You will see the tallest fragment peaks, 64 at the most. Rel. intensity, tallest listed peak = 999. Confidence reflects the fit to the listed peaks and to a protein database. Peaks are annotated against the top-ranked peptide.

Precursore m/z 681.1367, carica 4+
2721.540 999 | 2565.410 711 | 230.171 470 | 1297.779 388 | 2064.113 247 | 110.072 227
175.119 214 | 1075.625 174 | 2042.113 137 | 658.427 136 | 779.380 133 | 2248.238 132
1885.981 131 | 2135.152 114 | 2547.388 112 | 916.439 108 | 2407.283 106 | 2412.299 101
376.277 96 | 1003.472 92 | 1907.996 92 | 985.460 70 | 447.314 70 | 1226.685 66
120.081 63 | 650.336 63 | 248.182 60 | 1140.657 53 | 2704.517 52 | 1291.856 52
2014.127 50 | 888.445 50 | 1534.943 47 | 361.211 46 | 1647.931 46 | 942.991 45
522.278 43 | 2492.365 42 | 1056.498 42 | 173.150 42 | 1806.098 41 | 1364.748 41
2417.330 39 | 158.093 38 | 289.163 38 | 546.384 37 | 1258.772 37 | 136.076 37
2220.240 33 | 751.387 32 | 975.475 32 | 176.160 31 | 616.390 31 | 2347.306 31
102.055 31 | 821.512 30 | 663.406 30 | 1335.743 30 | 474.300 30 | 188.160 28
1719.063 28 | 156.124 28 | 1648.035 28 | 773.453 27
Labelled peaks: Imm-E at 102.055 | y1-NH3 at 158.093 | y1 at 175.119 | cleaved tag at 230.171 | b1 at 361.211 | b2 at 474.300 | y6 at 658.427 | y7 at 773.453 | b5 at 1075.625 | y9 at 1258.772 | b11 at 2064.113 | b12 at 2135.152 | a13 at 2220.240 | b13 at 2248.238 | b14 at 2347.306 | b15-NH3 at 2417.330 | precursor at 2721.540
Proposed peptide: [TMT6plex]-MLEK[TMT6plex]DVC[Carbamidomethyl]EK[TMT6plex]QDALVSLR
Confidence: very strong
PTMs: a TMT 6/10/11-plex tag on the N-terminus, a TMT 6/10/11-plex tag on K4, carbamidomethylation on C7 and a TMT 6/10/11-plex tag on K9
Chemical formula: C109[13C]12H208N27[15N]3O35S2
Theoretical neutral mass: 2720.5173 Da
Share of listed intensity explained: 42%
Cleavages seen: 10 of 16
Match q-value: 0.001
Protein's organism: Homo sapiens
Observed mass: 2720.518 Da

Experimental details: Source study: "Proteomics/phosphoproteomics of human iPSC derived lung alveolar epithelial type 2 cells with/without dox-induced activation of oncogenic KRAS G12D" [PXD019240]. The sample derives from Homo sapiens. Sample details: strain: iPSC line with NKX2-1 GFP and SFTPC tdTomato reporters; material: iPSC-derived alveolar epithelial type 2 cells; genotype: doxycycline-inducible KRAS G12D in AAVS1; extract: whole proteome; tmt mix: doxycycline vs vehicle. Protease used: trypsin. Spectra from Q Exactive HF-X. Note that fragments of known charge are reported as if singly charged.